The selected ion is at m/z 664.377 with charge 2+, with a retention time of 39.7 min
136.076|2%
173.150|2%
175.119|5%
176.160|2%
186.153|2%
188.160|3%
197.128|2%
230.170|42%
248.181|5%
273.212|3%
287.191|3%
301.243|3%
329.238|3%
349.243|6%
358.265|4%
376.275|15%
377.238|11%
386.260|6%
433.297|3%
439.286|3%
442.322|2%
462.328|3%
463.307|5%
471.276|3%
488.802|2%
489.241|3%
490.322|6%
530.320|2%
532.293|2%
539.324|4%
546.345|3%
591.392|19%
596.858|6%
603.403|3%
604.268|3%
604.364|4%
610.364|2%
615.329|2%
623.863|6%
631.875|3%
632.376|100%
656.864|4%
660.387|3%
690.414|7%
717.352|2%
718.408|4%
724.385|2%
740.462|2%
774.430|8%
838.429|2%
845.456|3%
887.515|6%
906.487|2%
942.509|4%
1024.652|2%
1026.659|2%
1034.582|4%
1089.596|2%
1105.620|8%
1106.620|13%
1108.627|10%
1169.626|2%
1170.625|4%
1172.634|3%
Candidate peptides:
1) (tmt)-FINNM(ox)SK(tmt): 0.90
Theoretical neutral mass: 1326.7372 Da | Explained intensity: 57% | Cleavages seen: 6 of 6 | Residues the ladder does not order: none
Peak labels:
376.275 y1
463.307 y2
724.385 y4
838.429 y5
377.238 b1
490.322 b2
604.364 b3
718.408 b4
358.265 y1-H2O
546.345 y3-CH4SO
660.387 y4-CH4SO
774.430 y5-CH4SO
887.515 y6-CH4SO
349.243 a1
462.328 a2
690.414 a4
632.376 parent-CH4SO²⁺
230.170 intact tag

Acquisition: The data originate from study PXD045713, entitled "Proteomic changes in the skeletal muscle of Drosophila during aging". Taxonomy: Drosophila melanogaster. The sample: run type: fraction series; strain: w1118; material: thorax (skeletal muscle), male; mixed conditions: age 1 week and 8 weeks; fraction: 11. The peptides come from proteins digested with trypsin. Run on Orbitrap Fusion, fragmented with HCD.